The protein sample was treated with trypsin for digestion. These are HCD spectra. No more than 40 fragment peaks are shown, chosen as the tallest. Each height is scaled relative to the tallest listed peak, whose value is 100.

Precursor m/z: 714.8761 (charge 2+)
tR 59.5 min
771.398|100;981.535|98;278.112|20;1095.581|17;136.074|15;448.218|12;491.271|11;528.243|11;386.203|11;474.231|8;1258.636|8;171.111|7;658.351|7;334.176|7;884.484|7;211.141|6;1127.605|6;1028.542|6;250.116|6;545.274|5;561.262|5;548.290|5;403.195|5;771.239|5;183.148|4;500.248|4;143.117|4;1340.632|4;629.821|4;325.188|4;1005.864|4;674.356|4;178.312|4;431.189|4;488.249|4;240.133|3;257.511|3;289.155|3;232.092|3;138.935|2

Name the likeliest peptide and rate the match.
VAYNPLPLSPSDR - 0.99

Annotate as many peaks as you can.
136.074 = Y immonium | 143.117 = a2 | 171.111 = b2 | 250.116 = internal YN-CO | 278.112 = internal YN | 325.188 = internal NPL | 334.176 = b3 | 386.203 = y7^2 | 431.189 = b4-NH3 | 448.218 = b4 | 474.231 = y4 | 488.249 = internal YNPL | 491.271 = y9^2 | 528.243 = b5-NH3 | 545.274 = b5 | 548.290 = y10^2 | 561.262 = y5 | 629.821 = y11^2 | 658.351 = b6 | 674.356 = y6 | 771.398 = y7 | 884.484 = y8 | 981.535 = y9 | 1095.581 = y10 | 1258.636 = y11